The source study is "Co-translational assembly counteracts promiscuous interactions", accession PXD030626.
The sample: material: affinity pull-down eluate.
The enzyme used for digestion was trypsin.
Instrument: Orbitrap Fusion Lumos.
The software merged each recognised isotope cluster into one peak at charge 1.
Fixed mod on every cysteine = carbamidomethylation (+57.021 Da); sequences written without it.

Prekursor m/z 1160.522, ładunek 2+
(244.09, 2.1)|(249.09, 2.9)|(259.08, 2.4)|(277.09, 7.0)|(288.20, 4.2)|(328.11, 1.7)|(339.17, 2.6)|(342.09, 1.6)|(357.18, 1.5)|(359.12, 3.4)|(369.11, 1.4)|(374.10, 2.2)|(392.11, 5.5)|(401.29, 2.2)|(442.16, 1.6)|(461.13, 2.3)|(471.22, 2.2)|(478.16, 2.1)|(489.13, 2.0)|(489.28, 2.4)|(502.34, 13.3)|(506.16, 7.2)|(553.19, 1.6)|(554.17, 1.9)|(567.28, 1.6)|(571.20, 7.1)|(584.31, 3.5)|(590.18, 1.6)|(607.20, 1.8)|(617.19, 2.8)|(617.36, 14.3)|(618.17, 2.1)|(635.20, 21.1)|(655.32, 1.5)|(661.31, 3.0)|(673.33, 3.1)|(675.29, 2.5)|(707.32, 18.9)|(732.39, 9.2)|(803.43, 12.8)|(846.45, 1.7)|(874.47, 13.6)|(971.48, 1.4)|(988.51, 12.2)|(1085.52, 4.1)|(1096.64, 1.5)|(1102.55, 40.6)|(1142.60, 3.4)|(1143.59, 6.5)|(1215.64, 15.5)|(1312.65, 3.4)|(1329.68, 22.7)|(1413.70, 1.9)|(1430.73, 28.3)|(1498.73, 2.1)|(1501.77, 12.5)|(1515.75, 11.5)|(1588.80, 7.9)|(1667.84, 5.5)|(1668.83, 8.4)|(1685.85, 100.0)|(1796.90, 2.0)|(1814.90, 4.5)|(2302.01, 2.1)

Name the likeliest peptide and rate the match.
  M[Oxidation]EDNEPSATNINNAADDTILR (99%)

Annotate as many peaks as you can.
* 288.20 = y2
* 401.29 = y3
* 502.34 = y4
* 617.36 = y5
* 732.39 = y6
* 803.43 = y7
* 874.47 = y8
* 988.51 = y9
* 1102.55 = y10
* 1215.64 = y11
* 1329.68 = y12
* 1430.73 = y13
* 1501.77 = y14
* 1588.80 = y15
* 1685.85 = y16
* 1814.90 = y17
* 277.09 = b2
* 392.11 = b3
* 506.16 = b4
* 635.20 = b5
* 971.48 = y9-NH3
* 1085.52 = y10-NH3
* 1312.65 = y12-NH3
* 1413.70 = y13-NH3
* 1667.84 = y16-H2O
* 1668.83 = y16-NH3
* 1796.90 = y17-H2O
* 259.08 = b2-H2O
* 328.11 = b3-CH4SO
* 374.10 = b3-H2O
* 442.16 = b4-CH4SO
* 489.13 = b4-NH3
* 571.20 = b5-CH4SO
* 617.19 = b5-H2O
* 618.17 = b5-NH3
* 249.09 = a2
* 478.16 = a4
* 607.20 = a5
* 244.09 = int. NE
* 357.18 = int. PSAT
* 359.12 = int. EDN
* 471.22 = int. PSATN
* 584.31 = int. PSATNI

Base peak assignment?
The identity of the m/z 1685.85 peak is y16: the last 16 residues (PSATNINNAADDTILR), charge 1+.

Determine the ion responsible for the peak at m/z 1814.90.
The ion y17 accounts for m/z 1814.90: the last 17 residues (EPSATNINNAADDTILR), charge 1+.